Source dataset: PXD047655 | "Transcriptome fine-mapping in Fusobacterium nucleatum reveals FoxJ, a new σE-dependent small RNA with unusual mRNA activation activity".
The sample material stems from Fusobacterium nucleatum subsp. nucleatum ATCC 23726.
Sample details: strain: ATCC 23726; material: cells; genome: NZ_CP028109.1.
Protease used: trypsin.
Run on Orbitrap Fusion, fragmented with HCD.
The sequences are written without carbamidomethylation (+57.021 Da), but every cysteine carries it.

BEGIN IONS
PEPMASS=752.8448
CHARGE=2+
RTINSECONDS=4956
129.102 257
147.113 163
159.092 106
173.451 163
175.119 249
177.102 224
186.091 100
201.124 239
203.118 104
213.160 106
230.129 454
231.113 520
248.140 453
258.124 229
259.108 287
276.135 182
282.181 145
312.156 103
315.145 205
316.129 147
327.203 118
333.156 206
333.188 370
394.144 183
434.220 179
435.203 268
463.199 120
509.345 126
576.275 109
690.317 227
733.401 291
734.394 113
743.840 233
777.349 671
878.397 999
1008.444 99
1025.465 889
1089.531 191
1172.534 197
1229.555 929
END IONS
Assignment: QFGFFTSNNEGTR (prob. 99%)
Mods: none; Monoisotopic mass: 1503.6743 Da; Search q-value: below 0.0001; From protein: Autotransporter beta-domain protein (HMPREF0397_0488, D5RBA3); Residues: 536-548; Protein's organism: Fusobacterium nucleatum; Precursor neutral mass: 1503.675 Da; Order taken from the database: Q1-F2, N9-E10, G11-T12
Peak assignments: 175.119 -> y1 | 248.140 -> a2 | 258.124 -> b2-H2O | 259.108 -> b2-NH3 | 276.135 -> b2 | 315.145 -> b3-H2O | 316.129 -> b3-NH3 | 333.156 -> b3 | 333.188 -> y3 | 463.199 -> b4-NH3 | 576.275 -> y5 | 690.317 -> y6 | 743.840 -> prec-H2O^2 | 777.349 -> y7 | 878.397 -> y8 | 1008.444 -> y9-NH3 | 1025.465 -> y9 | 1172.534 -> y10 | 1229.555 -> y11